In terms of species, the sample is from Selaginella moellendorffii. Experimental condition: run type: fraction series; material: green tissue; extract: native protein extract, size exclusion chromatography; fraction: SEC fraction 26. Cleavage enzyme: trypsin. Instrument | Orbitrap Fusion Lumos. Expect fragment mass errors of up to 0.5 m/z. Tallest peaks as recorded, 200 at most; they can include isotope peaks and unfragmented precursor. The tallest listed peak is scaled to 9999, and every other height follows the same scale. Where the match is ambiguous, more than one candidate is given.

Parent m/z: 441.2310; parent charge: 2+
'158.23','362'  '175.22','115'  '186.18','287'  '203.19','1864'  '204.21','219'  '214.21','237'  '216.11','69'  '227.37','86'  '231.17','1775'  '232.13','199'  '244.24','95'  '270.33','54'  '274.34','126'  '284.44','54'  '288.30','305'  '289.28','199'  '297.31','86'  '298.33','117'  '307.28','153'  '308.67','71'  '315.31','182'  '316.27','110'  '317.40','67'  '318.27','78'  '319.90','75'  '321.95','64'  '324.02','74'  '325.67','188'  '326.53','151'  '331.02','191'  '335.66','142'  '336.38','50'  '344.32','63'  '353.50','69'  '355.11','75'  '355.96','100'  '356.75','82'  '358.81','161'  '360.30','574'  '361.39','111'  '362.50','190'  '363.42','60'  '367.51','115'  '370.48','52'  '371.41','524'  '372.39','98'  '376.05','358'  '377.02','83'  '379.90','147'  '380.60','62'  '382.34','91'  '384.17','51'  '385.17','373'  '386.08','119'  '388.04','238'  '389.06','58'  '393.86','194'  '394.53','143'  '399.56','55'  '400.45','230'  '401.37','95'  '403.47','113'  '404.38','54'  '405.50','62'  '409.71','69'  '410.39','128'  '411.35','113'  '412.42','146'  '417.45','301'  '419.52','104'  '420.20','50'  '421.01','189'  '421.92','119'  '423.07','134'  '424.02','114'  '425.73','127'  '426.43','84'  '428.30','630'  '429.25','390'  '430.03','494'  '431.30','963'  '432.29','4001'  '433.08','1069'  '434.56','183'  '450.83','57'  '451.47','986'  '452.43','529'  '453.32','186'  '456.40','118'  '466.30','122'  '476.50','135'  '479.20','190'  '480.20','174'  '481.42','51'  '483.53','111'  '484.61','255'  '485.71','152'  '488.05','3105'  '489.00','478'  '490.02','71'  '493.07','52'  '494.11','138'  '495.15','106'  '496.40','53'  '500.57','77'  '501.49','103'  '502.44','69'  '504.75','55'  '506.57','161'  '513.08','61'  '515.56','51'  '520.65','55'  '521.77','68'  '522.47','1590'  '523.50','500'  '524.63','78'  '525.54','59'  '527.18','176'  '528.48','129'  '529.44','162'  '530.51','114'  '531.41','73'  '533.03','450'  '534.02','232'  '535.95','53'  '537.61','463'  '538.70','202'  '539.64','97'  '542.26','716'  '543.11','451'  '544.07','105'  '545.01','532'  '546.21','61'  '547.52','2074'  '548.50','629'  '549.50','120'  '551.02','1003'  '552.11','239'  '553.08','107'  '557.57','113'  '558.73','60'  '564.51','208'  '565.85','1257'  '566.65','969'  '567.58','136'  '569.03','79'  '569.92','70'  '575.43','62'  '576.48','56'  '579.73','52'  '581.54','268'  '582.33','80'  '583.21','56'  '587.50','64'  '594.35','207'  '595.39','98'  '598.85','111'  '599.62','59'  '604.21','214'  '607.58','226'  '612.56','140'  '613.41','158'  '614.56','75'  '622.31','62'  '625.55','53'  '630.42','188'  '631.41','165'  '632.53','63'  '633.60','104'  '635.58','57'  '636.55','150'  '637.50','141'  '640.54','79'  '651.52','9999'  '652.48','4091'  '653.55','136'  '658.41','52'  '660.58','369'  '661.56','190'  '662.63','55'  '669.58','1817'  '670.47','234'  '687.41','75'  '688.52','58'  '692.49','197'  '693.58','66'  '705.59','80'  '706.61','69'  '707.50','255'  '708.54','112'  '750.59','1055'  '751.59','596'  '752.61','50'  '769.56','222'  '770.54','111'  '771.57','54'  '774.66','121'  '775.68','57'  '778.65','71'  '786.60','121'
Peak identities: 288.30 -> y2 +LR, 451.47 -> y3 +Y, 522.47 -> y4 +A, 651.52 -> y5 +E, 750.59 -> y6 +V, 231.17 -> b2 +MV, 360.30 -> b3 +E, 431.30 -> b4 +A, 594.35 -> b5 +Y, 707.50 -> b6 +L, 158.23 -> y1-17, 203.19 -> a2, 432.29 -> prec-18^2, 361.39 -> b3+i, 523.50 -> y4+i, 595.39 -> b5+i, 652.48 -> y5+i, 708.54 -> b6+i, 751.59 -> y6+i
ID: MVEAYLR (confident)
Error: -0.3 ppm; Share of listed intensity explained: 44%; Cleavages seen: 6 of 6; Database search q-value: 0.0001